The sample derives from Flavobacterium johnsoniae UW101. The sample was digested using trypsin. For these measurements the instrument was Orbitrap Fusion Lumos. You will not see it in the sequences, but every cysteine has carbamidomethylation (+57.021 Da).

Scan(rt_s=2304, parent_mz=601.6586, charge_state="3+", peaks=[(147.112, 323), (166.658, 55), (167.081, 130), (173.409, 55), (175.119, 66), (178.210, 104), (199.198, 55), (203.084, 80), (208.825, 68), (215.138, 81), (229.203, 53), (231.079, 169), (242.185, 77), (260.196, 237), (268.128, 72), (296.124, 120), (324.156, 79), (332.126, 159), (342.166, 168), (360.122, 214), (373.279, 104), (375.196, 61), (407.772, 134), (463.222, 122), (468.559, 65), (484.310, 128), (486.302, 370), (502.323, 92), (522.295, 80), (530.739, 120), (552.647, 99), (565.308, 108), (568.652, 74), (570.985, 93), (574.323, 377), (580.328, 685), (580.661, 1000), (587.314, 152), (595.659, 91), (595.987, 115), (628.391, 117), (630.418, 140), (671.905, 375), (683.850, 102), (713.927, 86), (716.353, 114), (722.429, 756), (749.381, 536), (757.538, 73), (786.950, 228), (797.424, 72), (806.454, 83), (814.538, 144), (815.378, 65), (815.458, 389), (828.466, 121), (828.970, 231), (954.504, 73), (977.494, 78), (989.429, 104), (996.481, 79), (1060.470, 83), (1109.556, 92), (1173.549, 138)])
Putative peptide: [Delta:H(2)C(2)]-M[Oxidation]GETSGRLDAIKEILK
Match confidence: good
Lower-ranked matches: none found
Modified residues: an acetaldehyde adduct on the N-terminus and oxidation on M1
Theoretical neutral mass: 1801.9608 Da
Error: -3.8 ppm
Explained intensity: 62%
Neutral mass: 1801.954 Da
Fragment assignments: y1 (147.112) | b2-CH4SO (167.081) | a2 (203.084) | b2 (231.079) | y2-H2O (242.185) | y2 (260.196) | b3-CH4SO (296.124) | a3 (332.126) | b3 (360.122) | y3 (373.279) | y7++ (407.772) | y4-H2O (484.310) | y4 (502.323) | b10++ (530.739) | prec-CH4SO+++ (580.328) | prec-CH4SO+++ M+1 (580.661) | prec-H2O+++ (595.659) | prec-NH3+++ (595.987) | y11++ (628.391) | y5 (630.418) | y12++ (671.905) | y13++ (722.429) | y14++ (786.950) | y15-H2O++ (806.454) | y7 (814.538) | y15++ (815.458) | b9 (989.429) | b10 (1060.470) | b11-CH4SO (1109.556) | b11 (1173.549)